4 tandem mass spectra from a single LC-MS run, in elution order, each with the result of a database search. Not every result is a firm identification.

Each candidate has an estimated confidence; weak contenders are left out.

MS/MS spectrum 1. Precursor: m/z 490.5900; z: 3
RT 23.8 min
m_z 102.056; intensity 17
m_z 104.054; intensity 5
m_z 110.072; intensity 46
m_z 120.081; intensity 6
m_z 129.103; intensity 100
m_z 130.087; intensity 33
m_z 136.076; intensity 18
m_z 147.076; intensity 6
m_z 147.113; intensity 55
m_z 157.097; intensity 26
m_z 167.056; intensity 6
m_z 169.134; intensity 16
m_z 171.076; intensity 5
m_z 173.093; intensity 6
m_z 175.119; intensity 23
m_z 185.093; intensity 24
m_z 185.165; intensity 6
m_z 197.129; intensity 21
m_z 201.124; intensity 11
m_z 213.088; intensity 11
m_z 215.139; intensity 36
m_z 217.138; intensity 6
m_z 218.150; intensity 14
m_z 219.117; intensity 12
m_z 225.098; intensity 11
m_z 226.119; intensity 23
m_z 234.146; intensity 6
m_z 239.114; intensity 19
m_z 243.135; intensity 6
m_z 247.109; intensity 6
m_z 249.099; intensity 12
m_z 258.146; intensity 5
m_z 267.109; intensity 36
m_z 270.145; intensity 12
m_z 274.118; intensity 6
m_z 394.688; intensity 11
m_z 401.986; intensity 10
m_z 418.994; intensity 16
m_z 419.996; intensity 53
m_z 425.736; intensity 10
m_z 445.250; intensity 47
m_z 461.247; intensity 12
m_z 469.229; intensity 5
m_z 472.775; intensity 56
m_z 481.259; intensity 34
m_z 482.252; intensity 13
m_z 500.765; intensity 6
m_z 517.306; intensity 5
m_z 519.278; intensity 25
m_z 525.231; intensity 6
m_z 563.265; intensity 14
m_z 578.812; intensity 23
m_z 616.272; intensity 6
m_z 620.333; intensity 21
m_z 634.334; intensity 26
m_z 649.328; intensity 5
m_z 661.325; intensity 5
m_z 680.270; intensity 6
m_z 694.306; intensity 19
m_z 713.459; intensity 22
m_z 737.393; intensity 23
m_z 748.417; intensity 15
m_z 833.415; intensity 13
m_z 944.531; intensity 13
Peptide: SPQPDPVKTPTSSK as its M+1 isotope - 80%; or SPQ[+0.9840]PDPVKTPTSSK - 10%
The 1 Da shift has two readings: isotope or deamidation.
Organism: Homo sapiens
Fragment ions (top candidate):
m_z 102.056; intensity 17; ion ?
m_z 104.054; intensity 5; ion ?
m_z 110.072; intensity 46; ion ?
m_z 120.081; intensity 6; ion ?
m_z 129.103; intensity 100; ion y1-H2O
m_z 130.087; intensity 33; ion y1-NH3
m_z 136.076; intensity 18; ion ?
m_z 147.076; intensity 6; ion ?
m_z 147.113; intensity 55; ion y1
m_z 157.097; intensity 26; ion a2
m_z 167.056; intensity 6; ion ?
m_z 169.134; intensity 16; ion ?
m_z 171.076; intensity 5; ion ?
m_z 173.093; intensity 6; ion ?
m_z 175.119; intensity 23; ion ?
m_z 185.093; intensity 24; ion b2
m_z 185.165; intensity 6; ion ?
m_z 197.129; intensity 21; ion ?
m_z 201.124; intensity 11; ion ?
m_z 213.088; intensity 11; ion ?
m_z 215.139; intensity 36; ion ?
m_z 217.138; intensity 6; ion ?
m_z 218.150; intensity 14; ion ?
m_z 219.117; intensity 12; ion ?
m_z 225.098; intensity 11; ion ?
m_z 226.119; intensity 23; ion ?
m_z 234.146; intensity 6; ion y2
m_z 239.114; intensity 19; ion ?
m_z 243.135; intensity 6; ion ?
m_z 247.109; intensity 6; ion ?
m_z 249.099; intensity 12; ion ?
m_z 258.146; intensity 5; ion ?
m_z 267.109; intensity 36; ion ?
m_z 270.145; intensity 12; ion ?
m_z 274.118; intensity 6; ion ?
m_z 394.688; intensity 11; ion ?
m_z 401.986; intensity 10; ion ?
m_z 418.994; intensity 16; ion ?
m_z 419.996; intensity 53; ion ?
m_z 425.736; intensity 10; ion ?
m_z 445.250; intensity 47; ion ?
m_z 461.247; intensity 12; ion y13^3+
m_z 469.229; intensity 5; ion ?
m_z 472.775; intensity 56; ion y9^2+
m_z 481.259; intensity 34; ion ?
m_z 482.252; intensity 13; ion ?
m_z 500.765; intensity 6; ion ?
m_z 517.306; intensity 5; ion ?
m_z 519.278; intensity 25; ion y5
m_z 525.231; intensity 6; ion b5
m_z 563.265; intensity 14; ion ?
m_z 578.812; intensity 23; ion y11^2+
m_z 616.272; intensity 6; ion ?
m_z 620.333; intensity 21; ion y6
m_z 634.334; intensity 26; ion y12-NH3^2+
m_z 649.328; intensity 5; ion ?
m_z 661.325; intensity 5; ion ?
m_z 680.270; intensity 6; ion ?
m_z 694.306; intensity 19; ion ?
m_z 713.459; intensity 22; ion ?
m_z 737.393; intensity 23; ion ?
m_z 748.417; intensity 15; ion y7
m_z 833.415; intensity 13; ion ?
m_z 944.531; intensity 13; ion y9

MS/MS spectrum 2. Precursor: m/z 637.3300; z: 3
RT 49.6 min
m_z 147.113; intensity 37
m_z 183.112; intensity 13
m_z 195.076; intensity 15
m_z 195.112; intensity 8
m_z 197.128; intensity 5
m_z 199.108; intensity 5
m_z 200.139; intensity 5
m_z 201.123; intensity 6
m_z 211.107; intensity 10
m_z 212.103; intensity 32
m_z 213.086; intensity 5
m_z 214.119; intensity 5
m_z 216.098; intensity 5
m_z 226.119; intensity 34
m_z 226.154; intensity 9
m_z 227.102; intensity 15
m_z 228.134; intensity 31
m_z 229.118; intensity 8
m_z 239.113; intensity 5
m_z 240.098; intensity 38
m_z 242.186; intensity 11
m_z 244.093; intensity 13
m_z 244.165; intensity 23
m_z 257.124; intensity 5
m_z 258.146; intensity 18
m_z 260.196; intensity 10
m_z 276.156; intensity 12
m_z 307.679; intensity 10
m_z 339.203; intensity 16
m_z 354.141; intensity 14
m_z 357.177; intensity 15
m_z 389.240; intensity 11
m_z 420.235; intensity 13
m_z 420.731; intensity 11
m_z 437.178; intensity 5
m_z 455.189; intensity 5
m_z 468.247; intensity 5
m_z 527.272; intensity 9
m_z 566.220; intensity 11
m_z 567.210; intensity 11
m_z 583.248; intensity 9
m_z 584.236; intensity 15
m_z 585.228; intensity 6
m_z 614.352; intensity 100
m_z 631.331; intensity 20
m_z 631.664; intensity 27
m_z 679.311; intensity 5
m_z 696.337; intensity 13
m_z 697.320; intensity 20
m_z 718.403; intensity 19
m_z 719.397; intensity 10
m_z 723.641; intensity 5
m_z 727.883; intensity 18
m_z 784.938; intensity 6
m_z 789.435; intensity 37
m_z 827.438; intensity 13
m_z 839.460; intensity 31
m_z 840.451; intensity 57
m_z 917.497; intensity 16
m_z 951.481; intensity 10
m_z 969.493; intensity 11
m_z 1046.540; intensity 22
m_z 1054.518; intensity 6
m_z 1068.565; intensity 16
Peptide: QQNTELKVEPQ[+0.9840]PQIEK - 90%
Calculated mass: 1908.9793 Da | Organism: Homo sapiens | Order not shown by the fragments: N3-K7, P10-Q11, P12-Q13
Fragment ions:
m_z 147.113; intensity 37; ion y1
m_z 183.112; intensity 13; ion ?
m_z 195.076; intensity 15; ion ?
m_z 195.112; intensity 8; ion ?
m_z 197.128; intensity 5; ion ?
m_z 199.108; intensity 5; ion internal EP-CO
m_z 200.139; intensity 5; ion ?
m_z 201.123; intensity 6; ion internal VE-CO
m_z 211.107; intensity 10; ion internal VE-H2O
m_z 212.103; intensity 32; ion ?
m_z 213.086; intensity 5; ion ?
m_z 214.119; intensity 5; ion ?
m_z 216.098; intensity 5; ion internal NT
m_z 226.119; intensity 34; ion internal PQ
m_z 226.154; intensity 9; ion ?
m_z 227.102; intensity 15; ion internal EP
m_z 228.134; intensity 31; ion ?
m_z 229.118; intensity 8; ion internal VE
m_z 239.113; intensity 5; ion b2-H2O
m_z 240.098; intensity 38; ion b2-NH3
m_z 242.186; intensity 11; ion internal LK
m_z 244.093; intensity 13; ion ?
m_z 244.165; intensity 23; ion ?
m_z 257.124; intensity 5; ion b2
m_z 258.146; intensity 18; ion y2-H2O
m_z 260.196; intensity 10; ion ?
m_z 276.156; intensity 12; ion y2
m_z 307.679; intensity 10; ion y5^2+
m_z 339.203; intensity 16; ion internal PQI
m_z 354.141; intensity 14; ion b3-NH3
m_z 357.177; intensity 15; ion ?
m_z 389.240; intensity 11; ion y3
m_z 420.235; intensity 13; ion ?
m_z 420.731; intensity 11; ion y7^2+
m_z 437.178; intensity 5; ion ?
m_z 455.189; intensity 5; ion b4-NH3
m_z 468.247; intensity 5; ion internal Q[+0.9840]PQI
m_z 527.272; intensity 9; ion b9-NH3^2+
m_z 566.220; intensity 11; ion ?
m_z 567.210; intensity 11; ion ?
m_z 583.248; intensity 9; ion b5-H2O
m_z 584.236; intensity 15; ion b5-NH3
m_z 585.228; intensity 6; ion ?
m_z 614.352; intensity 100; ion y5
m_z 631.331; intensity 20; ion precursor-H2O^3+
m_z 631.664; intensity 27; ion precursor-NH3^3+
m_z 679.311; intensity 5; ion ?
m_z 696.337; intensity 13; ion b6-H2O
m_z 697.320; intensity 20; ion b6-NH3
m_z 718.403; intensity 19; ion ?
m_z 719.397; intensity 10; ion ?
m_z 723.641; intensity 5; ion ?
m_z 727.883; intensity 18; ion ?
m_z 784.938; intensity 6; ion ?
m_z 789.435; intensity 37; ion ?
m_z 827.438; intensity 13; ion y14^2+
m_z 839.460; intensity 31; ion ?
m_z 840.451; intensity 57; ion y7
m_z 917.497; intensity 16; ion ?
m_z 951.481; intensity 10; ion y8-H2O
m_z 969.493; intensity 11; ion y8
m_z 1046.540; intensity 22; ion ?
m_z 1054.518; intensity 6; ion ?
m_z 1068.565; intensity 16; ion y9

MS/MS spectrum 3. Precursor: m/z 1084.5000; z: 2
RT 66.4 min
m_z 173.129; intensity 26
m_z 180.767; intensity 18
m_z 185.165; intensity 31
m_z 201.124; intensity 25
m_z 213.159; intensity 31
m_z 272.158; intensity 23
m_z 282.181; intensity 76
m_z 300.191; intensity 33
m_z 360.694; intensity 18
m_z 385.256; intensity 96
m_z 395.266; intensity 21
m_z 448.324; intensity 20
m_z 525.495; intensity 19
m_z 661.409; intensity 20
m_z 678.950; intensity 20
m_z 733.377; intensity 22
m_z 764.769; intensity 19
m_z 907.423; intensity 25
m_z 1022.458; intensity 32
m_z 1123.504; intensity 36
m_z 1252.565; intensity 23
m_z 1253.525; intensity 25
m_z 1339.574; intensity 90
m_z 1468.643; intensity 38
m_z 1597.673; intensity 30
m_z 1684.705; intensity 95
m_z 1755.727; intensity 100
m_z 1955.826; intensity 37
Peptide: IVSIASEESETDSSC[+57.0215]STPLR - 99%
Calculated mass: 2166.9951 Da | Organism: Homo sapiens | Order not shown by the fragments: I1-V2, C15-T17, P18-R20
Fragment ions:
m_z 173.129; intensity 26; ion internal SI-CO
m_z 180.767; intensity 18; ion ?
m_z 185.165; intensity 31; ion a2
m_z 201.124; intensity 25; ion internal SI
m_z 213.159; intensity 31; ion b2
m_z 272.158; intensity 23; ion internal SIA
m_z 282.181; intensity 76; ion b3-H2O
m_z 300.191; intensity 33; ion b3
m_z 360.694; intensity 18; ion ?
m_z 385.256; intensity 96; ion y3
m_z 395.266; intensity 21; ion b4-H2O
m_z 448.324; intensity 20; ion ?
m_z 525.495; intensity 19; ion ?
m_z 661.409; intensity 20; ion ?
m_z 678.950; intensity 20; ion ?
m_z 733.377; intensity 22; ion y6
m_z 764.769; intensity 19; ion ?
m_z 907.423; intensity 25; ion y8
m_z 1022.458; intensity 32; ion y9
m_z 1123.504; intensity 36; ion y10
m_z 1252.565; intensity 23; ion y11
m_z 1253.525; intensity 25; ion ?
m_z 1339.574; intensity 90; ion y12
m_z 1468.643; intensity 38; ion y13
m_z 1597.673; intensity 30; ion y14
m_z 1684.705; intensity 95; ion y15
m_z 1755.727; intensity 100; ion y16
m_z 1955.826; intensity 37; ion y18

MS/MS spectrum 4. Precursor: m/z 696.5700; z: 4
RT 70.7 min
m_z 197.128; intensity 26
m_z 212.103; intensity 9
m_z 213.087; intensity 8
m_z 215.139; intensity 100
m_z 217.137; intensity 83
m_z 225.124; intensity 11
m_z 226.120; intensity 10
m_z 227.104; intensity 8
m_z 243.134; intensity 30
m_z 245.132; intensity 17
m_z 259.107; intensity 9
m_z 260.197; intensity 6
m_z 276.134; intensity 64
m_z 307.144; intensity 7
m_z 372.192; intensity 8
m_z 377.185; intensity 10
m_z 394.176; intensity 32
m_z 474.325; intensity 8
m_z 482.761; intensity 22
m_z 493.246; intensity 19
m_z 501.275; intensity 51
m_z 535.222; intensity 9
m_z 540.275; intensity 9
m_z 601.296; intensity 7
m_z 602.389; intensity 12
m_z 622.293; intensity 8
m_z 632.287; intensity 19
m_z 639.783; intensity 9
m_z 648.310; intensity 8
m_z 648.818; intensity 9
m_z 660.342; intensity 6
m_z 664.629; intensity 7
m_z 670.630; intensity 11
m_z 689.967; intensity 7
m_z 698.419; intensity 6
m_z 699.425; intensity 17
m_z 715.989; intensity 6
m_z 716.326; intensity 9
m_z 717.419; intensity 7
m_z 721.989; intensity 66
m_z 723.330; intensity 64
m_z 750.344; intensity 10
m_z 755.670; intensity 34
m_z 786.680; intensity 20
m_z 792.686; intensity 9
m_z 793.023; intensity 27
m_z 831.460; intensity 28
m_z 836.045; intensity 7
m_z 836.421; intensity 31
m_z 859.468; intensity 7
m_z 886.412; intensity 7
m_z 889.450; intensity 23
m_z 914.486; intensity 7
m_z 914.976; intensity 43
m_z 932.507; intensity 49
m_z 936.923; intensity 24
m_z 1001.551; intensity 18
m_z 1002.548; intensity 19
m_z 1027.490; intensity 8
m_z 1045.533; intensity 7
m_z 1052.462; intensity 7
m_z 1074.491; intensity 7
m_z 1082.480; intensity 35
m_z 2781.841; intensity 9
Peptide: ELFQTPGHTEESMTDDKITEVSC[+57.0215]K as its M+1 isotope - 90%
Calculated mass: 2781.2473 Da | Organism: Homo sapiens | Order not shown by the fragments: E1-L2, F3-Q4, P6-G7, T9-M13, T14-D15, C23-K24
Fragment ions:
m_z 197.128; intensity 26; ion ?
m_z 212.103; intensity 9; ion ?
m_z 213.087; intensity 8; ion ?
m_z 215.139; intensity 100; ion a2
m_z 217.137; intensity 83; ion ?
m_z 225.124; intensity 11; ion b2-H2O
m_z 226.120; intensity 10; ion ?
m_z 227.104; intensity 8; ion ?
m_z 243.134; intensity 30; ion b2
m_z 245.132; intensity 17; ion ?
m_z 259.107; intensity 9; ion ?
m_z 260.197; intensity 6; ion ?
m_z 276.134; intensity 64; ion internal FQ
m_z 307.144; intensity 7; ion y2
m_z 372.192; intensity 8; ion b3-H2O
m_z 377.185; intensity 10; ion internal FQT
m_z 394.176; intensity 32; ion y3
m_z 474.325; intensity 8; ion ?
m_z 482.761; intensity 22; ion y8^2+
m_z 493.246; intensity 19; ion y4
m_z 501.275; intensity 51; ion ?
m_z 535.222; intensity 9; ion ?
m_z 540.275; intensity 9; ion y9^2+
m_z 601.296; intensity 7; ion b5-H2O
m_z 602.389; intensity 12; ion ?
m_z 622.293; intensity 8; ion y5
m_z 632.287; intensity 19; ion ?
m_z 639.783; intensity 9; ion ?
m_z 648.310; intensity 8; ion y11^2+
m_z 648.818; intensity 9; ion y11^2+ isotope
m_z 660.342; intensity 6; ion ?
m_z 664.629; intensity 7; ion ?
m_z 670.630; intensity 11; ion y17^3+
m_z 689.967; intensity 7; ion ?
m_z 698.419; intensity 6; ion ?
m_z 699.425; intensity 17; ion ?
m_z 715.989; intensity 6; ion ?
m_z 716.326; intensity 9; ion ?
m_z 717.419; intensity 7; ion ?
m_z 721.989; intensity 66; ion y19^3+
m_z 723.330; intensity 64; ion y6
m_z 750.344; intensity 10; ion ?
m_z 755.670; intensity 34; ion y20^3+
m_z 786.680; intensity 20; ion ?
m_z 792.686; intensity 9; ion ?
m_z 793.023; intensity 27; ion ?
m_z 831.460; intensity 28; ion ?
m_z 836.045; intensity 7; ion ?
m_z 836.421; intensity 31; ion y7
m_z 859.468; intensity 7; ion ?
m_z 886.412; intensity 7; ion ?
m_z 889.450; intensity 23; ion ?
m_z 914.486; intensity 7; ion ?
m_z 914.976; intensity 43; ion ?
m_z 932.507; intensity 49; ion ?
m_z 936.923; intensity 24; ion y16^2+
m_z 1001.551; intensity 18; ion ?
m_z 1002.548; intensity 19; ion ?
m_z 1027.490; intensity 8; ion ?
m_z 1045.533; intensity 7; ion ?
m_z 1052.462; intensity 7; ion ?
m_z 1074.491; intensity 7; ion ?
m_z 1082.480; intensity 35; ion y19^2+
m_z 2781.841; intensity 9; ion ?

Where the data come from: This one is from Homo sapiens. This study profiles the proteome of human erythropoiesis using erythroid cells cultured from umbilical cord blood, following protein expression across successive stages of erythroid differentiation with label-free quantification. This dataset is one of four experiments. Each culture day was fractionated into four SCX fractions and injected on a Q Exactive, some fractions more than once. Recorded for this sample: material: erythroid cells differentiated from umbilical cord blood; fraction: SCX fraction 2; method: label-free, Q Exactive. Proteins were digested with trypsin. For these spectra the fragmentation method was HCD.